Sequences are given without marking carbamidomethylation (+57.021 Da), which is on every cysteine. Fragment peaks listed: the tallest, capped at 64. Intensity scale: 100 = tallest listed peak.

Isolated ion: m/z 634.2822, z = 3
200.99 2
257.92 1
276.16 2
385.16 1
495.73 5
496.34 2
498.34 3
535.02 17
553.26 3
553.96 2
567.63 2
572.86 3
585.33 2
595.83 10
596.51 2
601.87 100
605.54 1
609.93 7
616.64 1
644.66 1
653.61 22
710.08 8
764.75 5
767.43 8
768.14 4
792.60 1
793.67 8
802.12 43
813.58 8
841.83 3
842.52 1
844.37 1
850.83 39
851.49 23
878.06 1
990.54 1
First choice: SLS(+79.97)DISLDYHREEEK
Confidence in the match: 98%
Runners-up: none found
Mods: phosphorylation on S3
Elemental formula: C77H122N21O33P
Theoretical neutral mass: 1899.8252 Da
Precursor error: -0.2 ppm
Order not shown by the fragments: S1-L2, L7-D8, Y9-E13, E14-K15
Interpreted peaks: b2 at 200.99 | b4-H3PO4 at 385.16 | y7++ at 495.73 | b5-H3PO4 at 498.34 | y13-H3PO4+++ at 535.02 | y14-H3PO4+++ at 572.86 | b6-H3PO4 at 585.33 | precursor-H3PO4+++ at 601.87 | y9++ at 609.93 | y10++ at 653.61 | y11++ at 710.08 | b13-H3PO4++ at 764.75 | y12++ at 767.43 | y13-H3PO4++ at 802.12 | b13++ at 813.58 | y13-H2O++ at 841.83 | y13++ at 850.83

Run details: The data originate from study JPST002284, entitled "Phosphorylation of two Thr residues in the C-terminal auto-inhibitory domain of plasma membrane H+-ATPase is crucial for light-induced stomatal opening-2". The sample was sourced from Arabidopsis thaliana. The sample: material: guard cell protoplasts; extract: phosphopeptide enrichment (HAMMOC titania). Digestion protease: trypsin. Which instrument? LTQ Orbitrap. Fragment m/z values are accurate only to about 0.5.